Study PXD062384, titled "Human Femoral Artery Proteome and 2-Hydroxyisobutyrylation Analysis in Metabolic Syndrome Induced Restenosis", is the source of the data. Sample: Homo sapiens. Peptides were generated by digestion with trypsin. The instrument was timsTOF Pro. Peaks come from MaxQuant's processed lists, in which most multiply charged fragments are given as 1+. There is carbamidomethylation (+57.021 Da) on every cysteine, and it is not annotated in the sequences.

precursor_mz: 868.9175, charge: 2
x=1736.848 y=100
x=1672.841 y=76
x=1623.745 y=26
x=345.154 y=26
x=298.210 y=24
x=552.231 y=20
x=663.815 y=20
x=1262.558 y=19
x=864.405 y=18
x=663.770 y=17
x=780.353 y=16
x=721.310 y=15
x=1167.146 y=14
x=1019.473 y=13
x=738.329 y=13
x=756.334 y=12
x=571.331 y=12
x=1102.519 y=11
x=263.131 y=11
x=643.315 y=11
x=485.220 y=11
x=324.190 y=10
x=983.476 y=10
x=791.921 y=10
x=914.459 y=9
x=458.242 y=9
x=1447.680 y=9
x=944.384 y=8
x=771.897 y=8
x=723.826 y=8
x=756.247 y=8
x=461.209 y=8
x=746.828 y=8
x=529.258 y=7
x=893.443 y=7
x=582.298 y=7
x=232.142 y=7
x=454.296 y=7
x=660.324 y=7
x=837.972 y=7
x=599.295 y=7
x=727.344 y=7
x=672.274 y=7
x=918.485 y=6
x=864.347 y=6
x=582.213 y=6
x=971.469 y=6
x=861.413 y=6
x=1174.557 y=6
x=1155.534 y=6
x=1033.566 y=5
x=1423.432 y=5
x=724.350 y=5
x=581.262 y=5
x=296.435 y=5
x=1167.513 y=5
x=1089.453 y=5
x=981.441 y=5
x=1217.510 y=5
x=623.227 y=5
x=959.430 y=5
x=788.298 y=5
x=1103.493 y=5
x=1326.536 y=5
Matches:
  ILALCMGNHELYM(ox)R: 0.70
  ILALCM(ox)GNHELYMR: 0.25
Neutral mass: 1735.820 Da
Annotated peaks, assuming the first: b3 at 298.210, y3 at 485.220, b5 at 571.331, y10++ at 663.770, y5 at 727.344, y12-H2O++ at 746.828, y6 at 864.405, y8-CH4SO at 971.469, y10 at 1326.536, y13 at 1623.745